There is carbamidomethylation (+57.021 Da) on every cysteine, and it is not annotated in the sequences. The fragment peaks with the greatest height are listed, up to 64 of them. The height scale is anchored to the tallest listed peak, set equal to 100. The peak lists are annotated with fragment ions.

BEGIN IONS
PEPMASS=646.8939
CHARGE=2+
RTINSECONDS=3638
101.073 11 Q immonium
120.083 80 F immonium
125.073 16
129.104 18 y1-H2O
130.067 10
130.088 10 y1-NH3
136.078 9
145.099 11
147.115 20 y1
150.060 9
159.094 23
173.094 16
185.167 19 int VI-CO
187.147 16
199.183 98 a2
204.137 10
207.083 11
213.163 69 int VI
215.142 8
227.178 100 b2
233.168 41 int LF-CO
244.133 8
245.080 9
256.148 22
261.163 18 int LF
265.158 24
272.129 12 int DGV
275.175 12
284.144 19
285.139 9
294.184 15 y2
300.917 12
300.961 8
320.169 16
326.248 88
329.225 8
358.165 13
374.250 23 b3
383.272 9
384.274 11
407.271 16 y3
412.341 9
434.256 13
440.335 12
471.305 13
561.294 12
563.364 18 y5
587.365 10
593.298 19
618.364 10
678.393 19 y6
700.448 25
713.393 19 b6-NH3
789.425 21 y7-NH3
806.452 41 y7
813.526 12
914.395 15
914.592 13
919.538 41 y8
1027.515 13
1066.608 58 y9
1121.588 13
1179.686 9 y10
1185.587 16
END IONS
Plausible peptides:
#1 ILFIQDGVIFK [very strong]
PTMs: none
Calculated mass: 1291.7540 Da
From protein: ABC transporter ATP-binding protein (RAK27_16510, A0AAW9K8X4)
Residues: 216-226
Neutral mass: 1291.773 Da
Order not shown by the fragments: G7-V8

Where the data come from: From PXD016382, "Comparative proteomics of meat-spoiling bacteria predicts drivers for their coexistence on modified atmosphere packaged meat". Recorded for this sample: material: bacterial cells; medium: meat simulation medium; time: exponential growth phase. Digestion was done with trypsin. MS2 spectra: HCD, acquired on Q Exactive HF-X.